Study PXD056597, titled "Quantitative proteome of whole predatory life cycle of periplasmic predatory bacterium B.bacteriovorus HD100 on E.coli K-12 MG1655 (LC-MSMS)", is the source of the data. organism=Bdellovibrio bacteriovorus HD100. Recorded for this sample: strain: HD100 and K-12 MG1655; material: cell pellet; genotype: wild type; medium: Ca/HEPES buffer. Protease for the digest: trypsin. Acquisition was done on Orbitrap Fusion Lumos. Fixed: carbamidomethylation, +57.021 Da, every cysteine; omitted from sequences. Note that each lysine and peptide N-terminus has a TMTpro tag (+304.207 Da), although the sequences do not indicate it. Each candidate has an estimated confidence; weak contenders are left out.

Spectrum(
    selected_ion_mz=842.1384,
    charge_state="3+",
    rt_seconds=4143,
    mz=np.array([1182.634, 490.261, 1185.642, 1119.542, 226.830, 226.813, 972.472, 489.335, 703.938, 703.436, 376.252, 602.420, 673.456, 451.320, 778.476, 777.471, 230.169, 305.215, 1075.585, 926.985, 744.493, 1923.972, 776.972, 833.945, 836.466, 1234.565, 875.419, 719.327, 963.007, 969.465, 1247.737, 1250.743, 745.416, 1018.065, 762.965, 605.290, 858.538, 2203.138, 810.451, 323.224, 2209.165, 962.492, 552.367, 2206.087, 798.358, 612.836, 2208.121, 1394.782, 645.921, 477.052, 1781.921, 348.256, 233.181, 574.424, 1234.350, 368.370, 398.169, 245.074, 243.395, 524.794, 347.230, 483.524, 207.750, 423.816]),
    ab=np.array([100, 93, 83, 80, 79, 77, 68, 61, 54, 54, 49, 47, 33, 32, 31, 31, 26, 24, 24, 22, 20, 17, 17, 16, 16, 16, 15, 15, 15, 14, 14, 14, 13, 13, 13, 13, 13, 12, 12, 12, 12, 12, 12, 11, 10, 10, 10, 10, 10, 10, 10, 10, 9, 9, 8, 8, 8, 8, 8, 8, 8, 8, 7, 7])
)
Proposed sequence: ALIAANKDFPGVNDSVER
ID confidence: 99%
PTMs: only the fixed ones | Elemental formula: C99[13C]14H184N26[15N]4O34 | Theoretical neutral mass: 2523.3942 Da | Precursor error: -0.3 ppm | Protein match: Sigma factor sigB regulation protein rsbU (rsbU, Q6MKI6) | Order not fixed by the main ion series: G11-V12, S15-R18
Ions assigned: y4 at 490.26, y5 at 605.29, y6 at 719.33, y8 at 875.42, y9 at 972.47, y10 at 1119.54, y11 at 1234.57, y12^2 at 833.95, b1 at 376.25, b2 at 489.34, b3 at 602.42, b4 at 673.46, b5 at 744.49, b6 at 858.54, b7^2 at 645.92, b8^2 at 703.44, b9^2 at 776.97, b14^2 at 1018.07, a1 at 348.26, a3 at 574.42, parent-NH3^3 at 836.47, intact tag at 305.22, b8^2 isotope at 703.94, b9^2 isotope at 777.47